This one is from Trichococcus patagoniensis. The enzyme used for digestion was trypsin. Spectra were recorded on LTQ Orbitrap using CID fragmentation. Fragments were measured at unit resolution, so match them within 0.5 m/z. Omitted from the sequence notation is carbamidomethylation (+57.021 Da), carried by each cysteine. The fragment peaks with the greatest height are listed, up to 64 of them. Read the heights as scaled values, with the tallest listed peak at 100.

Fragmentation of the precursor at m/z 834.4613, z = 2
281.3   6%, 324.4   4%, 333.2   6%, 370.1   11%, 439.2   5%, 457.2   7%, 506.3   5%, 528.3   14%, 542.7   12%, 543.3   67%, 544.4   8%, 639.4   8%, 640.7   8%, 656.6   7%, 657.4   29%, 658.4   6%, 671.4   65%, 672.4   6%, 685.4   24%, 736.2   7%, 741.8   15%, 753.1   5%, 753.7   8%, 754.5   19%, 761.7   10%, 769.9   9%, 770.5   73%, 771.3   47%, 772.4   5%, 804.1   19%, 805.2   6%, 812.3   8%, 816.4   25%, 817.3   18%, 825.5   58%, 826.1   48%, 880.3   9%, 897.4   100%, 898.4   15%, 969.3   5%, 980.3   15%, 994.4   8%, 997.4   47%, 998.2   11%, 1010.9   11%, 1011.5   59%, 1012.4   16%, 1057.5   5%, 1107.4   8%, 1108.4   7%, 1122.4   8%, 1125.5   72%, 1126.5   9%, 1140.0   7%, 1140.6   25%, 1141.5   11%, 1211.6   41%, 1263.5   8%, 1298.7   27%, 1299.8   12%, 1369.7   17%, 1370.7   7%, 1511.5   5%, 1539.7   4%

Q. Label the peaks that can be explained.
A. 281.3 b3-H2O | 333.2 y3 | 370.1 b4 | 439.2 b5-H2O | 457.2 b5 | 506.3 y9²⁺ | 528.3 b6 | 543.3 y5 | 544.4 y5 isotope | 639.4 b7-H2O | 657.4 b7 | 658.4 b7 isotope | 671.4 y6 | 672.4 y6 isotope | 685.4 y13²⁺ | 741.8 y14²⁺ | 754.5 b8-NH3 | 770.5 y15²⁺ | 825.5 parent-H2O²⁺ | 897.4 y8 | 898.4 y8 isotope | 997.4 b10 | 998.2 b10 isotope | 1011.5 y9 | 1012.4 y9 isotope | 1125.5 b11 | 1126.5 b11 isotope | 1140.6 y10 | 1141.5 y10 isotope | 1211.6 y11 | 1298.7 y12 | 1299.8 y12 isotope | 1369.7 y13 | 1370.7 y13 isotope | 1539.7 y15

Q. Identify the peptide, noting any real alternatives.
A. KGIASAENPEKPLTGR
Confidence: firm
Could also be: -